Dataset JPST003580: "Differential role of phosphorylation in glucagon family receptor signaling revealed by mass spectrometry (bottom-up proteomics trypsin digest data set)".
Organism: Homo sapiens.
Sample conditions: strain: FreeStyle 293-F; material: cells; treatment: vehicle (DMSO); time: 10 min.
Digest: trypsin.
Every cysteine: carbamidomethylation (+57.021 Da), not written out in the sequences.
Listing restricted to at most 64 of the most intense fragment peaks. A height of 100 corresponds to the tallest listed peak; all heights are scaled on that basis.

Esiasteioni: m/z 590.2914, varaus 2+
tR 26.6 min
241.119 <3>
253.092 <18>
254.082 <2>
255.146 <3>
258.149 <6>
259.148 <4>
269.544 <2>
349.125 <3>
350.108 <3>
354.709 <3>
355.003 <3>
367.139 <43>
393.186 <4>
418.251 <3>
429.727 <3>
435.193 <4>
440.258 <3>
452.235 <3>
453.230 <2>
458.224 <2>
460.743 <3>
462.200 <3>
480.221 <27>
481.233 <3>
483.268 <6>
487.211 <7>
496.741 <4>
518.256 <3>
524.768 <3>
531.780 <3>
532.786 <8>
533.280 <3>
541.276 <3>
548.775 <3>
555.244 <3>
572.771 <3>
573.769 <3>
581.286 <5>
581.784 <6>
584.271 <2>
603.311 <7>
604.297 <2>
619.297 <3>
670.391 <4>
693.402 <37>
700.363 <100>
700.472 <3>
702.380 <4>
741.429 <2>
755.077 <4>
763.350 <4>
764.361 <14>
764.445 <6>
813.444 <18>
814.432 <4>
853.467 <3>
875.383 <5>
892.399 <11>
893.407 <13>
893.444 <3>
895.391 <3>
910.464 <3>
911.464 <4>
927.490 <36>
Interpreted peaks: y(5) 603.311, y(6) +P 700.363, y(7) +I 813.444, y(8) +N 927.490, y(9)^2 +H 532.786, b(2) +DH 253.092, b(3) +N 367.139, b(4) +I 480.221, b(7) +PGE 763.350, y(8)-17 910.464, b(3)-18 349.125, b(3)-17 350.108, precursor-18^2 581.286, precursor-17^2 581.784
Leading candidate: DHNIPGELER, 0.99
Precursor mass error: +0.2 ppm; Bond coverage: 6 of 9; Source protein: Myosin-10 (MYH10, P35580); Location: 207-216; Observed mass: 1178.568 Da; Order not fixed by the main ion series: G6-E7, L8-R10